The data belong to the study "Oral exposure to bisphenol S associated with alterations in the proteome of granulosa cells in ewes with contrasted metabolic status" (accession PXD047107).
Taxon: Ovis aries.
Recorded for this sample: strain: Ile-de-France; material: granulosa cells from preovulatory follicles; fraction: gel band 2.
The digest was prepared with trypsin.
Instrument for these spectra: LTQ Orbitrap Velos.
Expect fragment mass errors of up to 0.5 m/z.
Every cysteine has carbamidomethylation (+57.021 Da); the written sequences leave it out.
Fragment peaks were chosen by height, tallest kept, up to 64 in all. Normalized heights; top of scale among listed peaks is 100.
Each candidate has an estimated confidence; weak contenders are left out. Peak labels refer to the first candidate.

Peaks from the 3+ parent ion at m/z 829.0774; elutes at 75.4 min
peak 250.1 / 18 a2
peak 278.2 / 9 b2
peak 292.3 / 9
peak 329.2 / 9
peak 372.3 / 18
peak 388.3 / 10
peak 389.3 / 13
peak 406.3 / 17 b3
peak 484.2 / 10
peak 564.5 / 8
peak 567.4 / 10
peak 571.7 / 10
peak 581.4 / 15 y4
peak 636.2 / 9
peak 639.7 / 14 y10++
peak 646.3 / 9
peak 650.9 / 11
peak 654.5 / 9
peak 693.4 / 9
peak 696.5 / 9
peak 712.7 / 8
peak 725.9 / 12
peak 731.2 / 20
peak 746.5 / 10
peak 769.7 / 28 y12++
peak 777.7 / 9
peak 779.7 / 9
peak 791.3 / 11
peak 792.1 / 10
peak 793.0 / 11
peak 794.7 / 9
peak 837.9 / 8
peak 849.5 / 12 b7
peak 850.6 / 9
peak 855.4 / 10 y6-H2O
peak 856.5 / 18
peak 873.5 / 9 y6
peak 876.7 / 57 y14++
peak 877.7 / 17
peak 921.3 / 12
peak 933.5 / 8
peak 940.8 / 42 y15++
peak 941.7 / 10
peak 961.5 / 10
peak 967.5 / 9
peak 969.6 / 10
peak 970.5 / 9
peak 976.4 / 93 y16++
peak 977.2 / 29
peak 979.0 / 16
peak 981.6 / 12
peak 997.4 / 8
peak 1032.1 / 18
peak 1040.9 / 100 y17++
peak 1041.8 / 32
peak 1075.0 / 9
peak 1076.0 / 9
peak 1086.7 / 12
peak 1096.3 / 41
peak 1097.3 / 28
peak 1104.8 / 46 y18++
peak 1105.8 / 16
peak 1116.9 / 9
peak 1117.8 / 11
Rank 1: NYQEAKDVFLGSFLYEYSRR
Chance of being right: 0.99
Mods: none; Elemental formula: C114H165N29O34; Error: +1.2 ppm; Intensity explained: 43%; Cleavages seen: 10 of 19; Observed mass: 2484.210 Da